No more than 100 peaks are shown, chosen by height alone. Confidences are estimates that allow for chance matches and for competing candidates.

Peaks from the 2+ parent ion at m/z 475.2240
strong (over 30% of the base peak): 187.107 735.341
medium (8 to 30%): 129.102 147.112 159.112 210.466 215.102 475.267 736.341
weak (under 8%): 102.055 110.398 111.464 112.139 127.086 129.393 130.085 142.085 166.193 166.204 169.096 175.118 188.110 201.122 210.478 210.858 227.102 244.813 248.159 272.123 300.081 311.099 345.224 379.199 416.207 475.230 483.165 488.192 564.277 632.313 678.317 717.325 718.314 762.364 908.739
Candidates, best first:
1. DVGNGQMTK 0.99
Monoisotopic mass: 948.4335 Da
Precursor mass error: -0.0 ppm
Intensity explained: 63%
Bonds covered: 6 of 8
Observed mass: 948.433 Da
Order not shown by the fragments: D1-V2, G5-Q6
Fragment ions: 187.11 is a2, 735.34 is y7, 129.10 is y1-18, 215.10 is b2, 147.11 is y1, 736.34 is y7 iso1, 564.28 is y5, 718.31 is y7-17, 248.16 is y2, 379.20 is y3, 130.09 is y1-17, 717.33 is y7-18, 678.32 is y6, 188.11 is a2 iso1, 272.12 is b3

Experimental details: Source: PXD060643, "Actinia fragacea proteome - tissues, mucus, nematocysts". Source organism: Actinia fragacea. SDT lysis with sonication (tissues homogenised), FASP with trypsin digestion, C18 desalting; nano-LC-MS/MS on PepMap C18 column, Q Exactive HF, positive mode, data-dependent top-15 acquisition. Sample conditions: extract: SDT buffer protein extract, trypsin digest. The protease used was trypsin. Measurements were performed with Q Exactive HF as the instrument.